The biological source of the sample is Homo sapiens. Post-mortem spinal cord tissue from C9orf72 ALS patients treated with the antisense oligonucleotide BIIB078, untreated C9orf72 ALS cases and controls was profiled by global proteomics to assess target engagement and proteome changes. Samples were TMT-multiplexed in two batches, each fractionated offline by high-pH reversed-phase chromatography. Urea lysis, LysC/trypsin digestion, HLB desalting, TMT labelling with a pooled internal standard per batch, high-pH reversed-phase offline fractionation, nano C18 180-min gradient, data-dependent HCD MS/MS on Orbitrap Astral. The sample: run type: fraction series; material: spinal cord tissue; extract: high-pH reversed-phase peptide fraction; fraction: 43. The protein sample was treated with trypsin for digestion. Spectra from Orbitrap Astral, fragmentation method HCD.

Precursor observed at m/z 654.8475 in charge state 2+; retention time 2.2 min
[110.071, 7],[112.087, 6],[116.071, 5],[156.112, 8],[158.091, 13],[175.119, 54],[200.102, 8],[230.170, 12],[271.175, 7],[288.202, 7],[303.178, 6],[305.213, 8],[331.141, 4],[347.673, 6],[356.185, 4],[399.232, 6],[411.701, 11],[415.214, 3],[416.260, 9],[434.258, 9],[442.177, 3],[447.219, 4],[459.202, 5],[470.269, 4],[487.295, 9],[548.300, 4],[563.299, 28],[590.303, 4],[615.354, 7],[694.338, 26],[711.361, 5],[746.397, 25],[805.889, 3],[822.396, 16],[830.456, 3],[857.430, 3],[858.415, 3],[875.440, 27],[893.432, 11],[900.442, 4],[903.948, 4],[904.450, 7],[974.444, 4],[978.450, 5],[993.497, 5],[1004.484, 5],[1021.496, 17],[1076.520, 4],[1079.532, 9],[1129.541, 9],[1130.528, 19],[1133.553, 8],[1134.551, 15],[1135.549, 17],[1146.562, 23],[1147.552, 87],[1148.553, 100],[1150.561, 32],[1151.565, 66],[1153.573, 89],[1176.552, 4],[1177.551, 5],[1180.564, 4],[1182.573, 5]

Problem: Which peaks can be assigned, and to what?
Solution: 112.09 is immonium R-NH3, 158.09 is y1-NH3, 175.12 is y1, 271.18 is y2-NH3, 288.20 is y2, 305.21 is intact tag, 331.14 is internal-MQA, 399.23 is y3-NH3, 416.26 is y3, 434.26 is b1, 459.20 is internal-MQAQ, 470.27 is y4-NH3, 487.30 is y4, 563.30 is b2, 615.35 is y5, 694.34 is b3, 746.40 is y6, 822.40 is b4, 857.43 is y7-H2O, 858.42 is y7-NH3, 875.44 is y7, 893.43 is b5, 993.50 is a6, 1021.50 is b6

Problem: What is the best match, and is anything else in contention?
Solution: (tmtpro)-EEMQAQLR
Confidence: 99%

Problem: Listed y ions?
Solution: y1, y2, y3, y4, y5, y6 and y7.